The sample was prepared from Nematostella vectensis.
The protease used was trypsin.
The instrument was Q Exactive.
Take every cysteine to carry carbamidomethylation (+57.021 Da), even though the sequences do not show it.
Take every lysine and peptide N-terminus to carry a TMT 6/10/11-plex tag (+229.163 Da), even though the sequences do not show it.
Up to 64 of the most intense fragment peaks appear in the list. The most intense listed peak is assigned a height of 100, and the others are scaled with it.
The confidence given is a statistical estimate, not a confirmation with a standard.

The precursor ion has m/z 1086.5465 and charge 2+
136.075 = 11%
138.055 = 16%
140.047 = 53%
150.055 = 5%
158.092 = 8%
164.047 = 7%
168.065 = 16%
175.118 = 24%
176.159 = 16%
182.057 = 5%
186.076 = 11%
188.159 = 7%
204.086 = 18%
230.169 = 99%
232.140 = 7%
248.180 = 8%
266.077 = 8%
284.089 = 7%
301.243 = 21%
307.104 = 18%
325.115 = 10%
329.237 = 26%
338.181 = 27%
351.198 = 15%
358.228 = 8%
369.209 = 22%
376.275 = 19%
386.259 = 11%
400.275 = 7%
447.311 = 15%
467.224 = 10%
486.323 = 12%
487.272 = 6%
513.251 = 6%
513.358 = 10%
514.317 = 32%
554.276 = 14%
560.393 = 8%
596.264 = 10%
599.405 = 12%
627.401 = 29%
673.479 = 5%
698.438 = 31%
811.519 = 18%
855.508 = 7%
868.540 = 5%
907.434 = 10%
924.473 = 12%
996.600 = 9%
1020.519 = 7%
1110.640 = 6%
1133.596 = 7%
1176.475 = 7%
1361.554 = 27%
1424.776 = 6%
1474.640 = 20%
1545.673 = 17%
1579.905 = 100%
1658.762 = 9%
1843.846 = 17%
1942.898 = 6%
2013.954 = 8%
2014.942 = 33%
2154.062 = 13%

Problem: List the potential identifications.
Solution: VGQLALGQNYSSEEEYR, 99%

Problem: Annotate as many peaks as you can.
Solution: 136.075 -> imm. Y, 158.092 -> y1-NH3, 175.118 -> y1, 230.169 -> intact tag, 301.243 -> a1, 329.237 -> b1, 338.181 -> y2, 386.259 -> b2, 467.224 -> y3, 486.323 -> a3, 514.317 -> b3, 596.264 -> y4, 599.405 -> a4, 627.401 -> b4, 698.438 -> b5, 811.519 -> b6, 868.540 -> b7, 996.600 -> b8, 1110.640 -> b9, 1176.475 -> y9, 1361.554 -> y11, 1474.640 -> y12, 1545.673 -> y13, 1658.762 -> y14, 1843.846 -> y16

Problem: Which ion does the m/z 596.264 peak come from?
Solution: m/z 596.264 is identified as y4, representing the last 4 residues (EEYR), charge 1+.